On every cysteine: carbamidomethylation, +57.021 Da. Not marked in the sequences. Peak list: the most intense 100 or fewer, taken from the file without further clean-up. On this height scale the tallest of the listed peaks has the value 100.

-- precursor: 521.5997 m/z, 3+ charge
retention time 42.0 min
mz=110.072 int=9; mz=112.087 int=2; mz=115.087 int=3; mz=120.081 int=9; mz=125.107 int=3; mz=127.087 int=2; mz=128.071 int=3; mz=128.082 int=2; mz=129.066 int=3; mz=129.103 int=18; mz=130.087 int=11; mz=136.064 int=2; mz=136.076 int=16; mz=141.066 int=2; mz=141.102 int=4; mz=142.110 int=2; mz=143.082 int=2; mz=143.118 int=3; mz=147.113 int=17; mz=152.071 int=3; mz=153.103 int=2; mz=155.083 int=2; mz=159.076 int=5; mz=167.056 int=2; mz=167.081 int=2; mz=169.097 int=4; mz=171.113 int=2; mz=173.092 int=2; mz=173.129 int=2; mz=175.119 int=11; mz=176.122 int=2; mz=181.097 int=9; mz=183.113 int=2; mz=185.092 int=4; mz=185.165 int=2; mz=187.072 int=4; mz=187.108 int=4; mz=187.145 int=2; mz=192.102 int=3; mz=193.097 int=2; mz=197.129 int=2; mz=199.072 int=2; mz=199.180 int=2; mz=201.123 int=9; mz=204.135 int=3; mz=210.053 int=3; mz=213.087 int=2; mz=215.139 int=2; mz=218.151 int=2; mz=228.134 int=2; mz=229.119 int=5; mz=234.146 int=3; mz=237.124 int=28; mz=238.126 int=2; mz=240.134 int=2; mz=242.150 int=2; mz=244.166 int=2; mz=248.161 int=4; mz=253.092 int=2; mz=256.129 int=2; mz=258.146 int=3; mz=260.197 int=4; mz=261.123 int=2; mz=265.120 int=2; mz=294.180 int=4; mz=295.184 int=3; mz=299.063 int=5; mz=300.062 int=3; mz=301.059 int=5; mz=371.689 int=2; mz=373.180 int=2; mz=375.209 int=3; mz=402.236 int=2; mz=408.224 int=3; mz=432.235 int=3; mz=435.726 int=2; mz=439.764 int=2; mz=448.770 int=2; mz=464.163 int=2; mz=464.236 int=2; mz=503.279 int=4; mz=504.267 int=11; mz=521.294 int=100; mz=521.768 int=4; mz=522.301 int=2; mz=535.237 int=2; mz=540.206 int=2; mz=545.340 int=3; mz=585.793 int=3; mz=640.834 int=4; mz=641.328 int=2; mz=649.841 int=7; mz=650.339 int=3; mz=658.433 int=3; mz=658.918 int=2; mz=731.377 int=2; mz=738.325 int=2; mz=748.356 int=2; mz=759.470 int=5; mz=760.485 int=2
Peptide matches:
1) TYGETDHTLLERK, probability 0.99
Elemental formula: C67H107N19O24 | Precursor mass error: +2.3 ppm | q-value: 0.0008 | Source protein: 4-hydroxyphenylpyruvate dioxygenase (hpd-1, Q22633) | Taxon: Caenorhabditis elegans | Measured neutral mass: 1561.777 Da | Stretches of unproven order: G3-D6, L10-R12
Ions assigned: 110.07 H immonium, 112.09 R-NH3 immonium, 129.10 y1-H2O, 130.09 y1-NH3, 136.08 Y immonium, 147.11 y1, 237.12 a2, 238.13 a2 isotope, 265.12 b2, 439.76 y7-H2O^2, 448.77 y7^2, 545.34 y4, 640.83 y11-H2O^2, 641.33 y11-NH3^2, 649.84 y11^2, 650.34 y11^2 isotope, 658.43 y5, 731.38 y12^2, 759.47 y6

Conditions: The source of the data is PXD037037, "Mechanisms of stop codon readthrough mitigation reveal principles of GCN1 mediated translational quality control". Species listed for the study: Caenorhabditis elegans and Homo sapiens. The digestion used trypsin. Peptides were fragmented with HCD and the spectra were recorded on Q Exactive HF.